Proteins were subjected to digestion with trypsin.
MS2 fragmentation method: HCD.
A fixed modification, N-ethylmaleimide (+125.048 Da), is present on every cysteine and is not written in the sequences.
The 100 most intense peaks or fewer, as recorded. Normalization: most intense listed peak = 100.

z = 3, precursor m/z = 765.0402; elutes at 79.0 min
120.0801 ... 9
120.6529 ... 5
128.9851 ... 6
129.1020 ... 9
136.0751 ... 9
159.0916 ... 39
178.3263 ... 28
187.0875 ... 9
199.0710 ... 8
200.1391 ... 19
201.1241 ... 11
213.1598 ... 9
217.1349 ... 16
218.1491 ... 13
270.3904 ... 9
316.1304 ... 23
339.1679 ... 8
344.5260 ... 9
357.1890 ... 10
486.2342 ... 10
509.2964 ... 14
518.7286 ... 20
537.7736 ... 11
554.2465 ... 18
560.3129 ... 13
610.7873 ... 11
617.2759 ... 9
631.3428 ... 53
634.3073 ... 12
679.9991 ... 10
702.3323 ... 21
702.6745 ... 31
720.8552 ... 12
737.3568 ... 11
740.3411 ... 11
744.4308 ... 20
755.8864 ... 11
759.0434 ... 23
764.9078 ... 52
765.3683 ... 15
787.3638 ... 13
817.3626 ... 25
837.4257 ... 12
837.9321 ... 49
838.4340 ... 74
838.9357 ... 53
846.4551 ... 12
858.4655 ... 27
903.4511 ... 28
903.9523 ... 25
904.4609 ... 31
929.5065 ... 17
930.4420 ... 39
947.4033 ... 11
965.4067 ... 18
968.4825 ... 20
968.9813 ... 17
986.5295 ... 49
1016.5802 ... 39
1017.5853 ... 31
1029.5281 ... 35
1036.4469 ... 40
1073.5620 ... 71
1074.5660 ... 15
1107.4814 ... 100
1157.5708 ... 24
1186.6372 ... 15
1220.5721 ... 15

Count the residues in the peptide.
It has 21 residues.

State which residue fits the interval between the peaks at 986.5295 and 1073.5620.
Observed difference: 87.0325. Matching residue: serine (S). Residue mass: 87.0320.

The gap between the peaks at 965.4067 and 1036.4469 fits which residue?
The gap is 71.0402, which matches alanine (A), residue mass 71.0371.

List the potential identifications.
- EHLDIECAALSGANIANEVAK [99%]

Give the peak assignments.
[(218.1491, "y2"), (560.3129, "y5"), (631.3428, "y6"), (744.4308, "y7"), (858.4655, "y8"), (929.5065, "y9"), (986.5295, "y10"), (1073.5620, "y11"), (1186.6372, "y12"), (737.3568, "b6"), (965.4067, "b7"), (1036.4469, "b8"), (518.7286, "b8^2+"), (1107.4814, "b9"), (554.2465, "b9^2+"), (1220.5721, "b10"), (610.7873, "b10^2+"), (129.1020, "y1-H2O"), (200.1391, "y2-H2O"), (201.1241, "y2-NH3"), (947.4033, "b7-H2O"), (759.0434, "p-H2O^3+"), (1074.5660, "y11 iso1")]

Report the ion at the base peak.
m/z 1107.4814 = b9; the first 9 residues (EHLDIECAA), charge 1+.